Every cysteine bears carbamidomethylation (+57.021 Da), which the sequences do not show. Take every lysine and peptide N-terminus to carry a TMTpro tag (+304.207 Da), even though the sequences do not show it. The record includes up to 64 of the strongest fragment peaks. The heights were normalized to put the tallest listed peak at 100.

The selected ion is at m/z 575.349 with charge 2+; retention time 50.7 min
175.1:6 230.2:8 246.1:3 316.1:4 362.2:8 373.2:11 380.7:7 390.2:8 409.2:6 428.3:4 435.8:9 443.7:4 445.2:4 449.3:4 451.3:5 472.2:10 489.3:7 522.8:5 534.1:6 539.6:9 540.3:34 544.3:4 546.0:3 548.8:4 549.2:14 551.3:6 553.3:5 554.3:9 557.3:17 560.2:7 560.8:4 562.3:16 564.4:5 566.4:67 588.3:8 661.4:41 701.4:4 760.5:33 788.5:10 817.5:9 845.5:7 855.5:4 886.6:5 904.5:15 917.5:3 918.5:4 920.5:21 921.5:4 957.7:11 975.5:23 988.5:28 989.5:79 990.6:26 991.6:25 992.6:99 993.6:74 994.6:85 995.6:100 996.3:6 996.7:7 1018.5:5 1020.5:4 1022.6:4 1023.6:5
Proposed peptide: GSLVVGSAR
P(correct): 0.99
Modifications: only the fixed ones
Formula: C43[13C]7H89N13[15N]2O15
Calculated monoisotopic mass: 1148.6838 Da
Bond coverage: 8 of 8
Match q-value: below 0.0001
Precursor neutral mass: 1148.683 Da
Identified fragments: 175.1 is y1, 246.1 is y2, 316.1 is y3-17, 362.2 is b1, 373.2 is y4-17, 390.2 is y4, 449.3 is b2, 472.2 is y5-17, 489.3 is y5, 544.3 is b3-18, 562.3 is b3, 566.4 is p-18^2, 588.3 is y6, 661.4 is b4, 701.4 is y7, 760.5 is b5, 788.5 is y8, 817.5 is b6, 886.6 is b7-18, 904.5 is b7, 957.7 is b8-18, 975.5 is b8

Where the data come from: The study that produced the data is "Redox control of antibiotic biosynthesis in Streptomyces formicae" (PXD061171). Material from Streptomyces formicae was analysed. Sample conditions: material: whole-cell biomass; medium: SFM agar; time: 5 days growth. The protease here was trypsin. The peptide ions were fragmented by CID; the mass spectrometer was Orbitrap Eclipse. Fragment tolerance: 0.5 m/z.